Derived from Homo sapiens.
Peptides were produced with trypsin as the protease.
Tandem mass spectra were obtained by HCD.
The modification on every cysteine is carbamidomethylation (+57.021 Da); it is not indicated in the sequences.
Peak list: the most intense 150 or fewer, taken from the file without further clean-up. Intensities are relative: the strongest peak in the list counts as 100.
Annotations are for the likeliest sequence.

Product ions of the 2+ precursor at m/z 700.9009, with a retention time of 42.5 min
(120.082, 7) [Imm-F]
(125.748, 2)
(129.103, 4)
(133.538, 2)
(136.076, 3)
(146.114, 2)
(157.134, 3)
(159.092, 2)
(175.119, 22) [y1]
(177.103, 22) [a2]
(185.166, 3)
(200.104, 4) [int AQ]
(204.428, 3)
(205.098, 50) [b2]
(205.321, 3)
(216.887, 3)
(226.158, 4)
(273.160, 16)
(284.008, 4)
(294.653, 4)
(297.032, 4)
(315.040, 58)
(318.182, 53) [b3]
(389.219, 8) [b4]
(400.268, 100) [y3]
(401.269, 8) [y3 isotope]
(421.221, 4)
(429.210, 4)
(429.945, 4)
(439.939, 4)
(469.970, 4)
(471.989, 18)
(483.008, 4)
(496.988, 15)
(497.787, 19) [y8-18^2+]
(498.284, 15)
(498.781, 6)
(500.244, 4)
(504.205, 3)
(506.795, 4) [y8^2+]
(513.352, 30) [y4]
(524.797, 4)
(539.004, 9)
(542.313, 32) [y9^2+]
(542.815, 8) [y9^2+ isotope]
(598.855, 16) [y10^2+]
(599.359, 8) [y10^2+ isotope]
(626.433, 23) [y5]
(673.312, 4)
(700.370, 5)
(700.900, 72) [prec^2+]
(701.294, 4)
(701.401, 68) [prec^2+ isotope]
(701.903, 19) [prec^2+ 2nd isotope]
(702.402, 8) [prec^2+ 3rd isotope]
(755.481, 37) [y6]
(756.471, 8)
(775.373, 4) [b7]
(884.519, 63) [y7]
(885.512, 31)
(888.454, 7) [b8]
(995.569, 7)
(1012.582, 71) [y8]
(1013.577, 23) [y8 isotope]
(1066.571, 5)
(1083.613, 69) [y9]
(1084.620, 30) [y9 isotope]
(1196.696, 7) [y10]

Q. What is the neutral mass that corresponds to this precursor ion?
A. With 1.00728 as the proton mass, (m/z − 1.00728) × 2 = 1399.787 Da.

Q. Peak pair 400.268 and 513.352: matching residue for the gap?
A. The interval measures 113.084 and matches leucine or isoleucine (L/I), residue mass 113.084.

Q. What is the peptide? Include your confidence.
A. {"GFLAQEELLPKR": 0.99}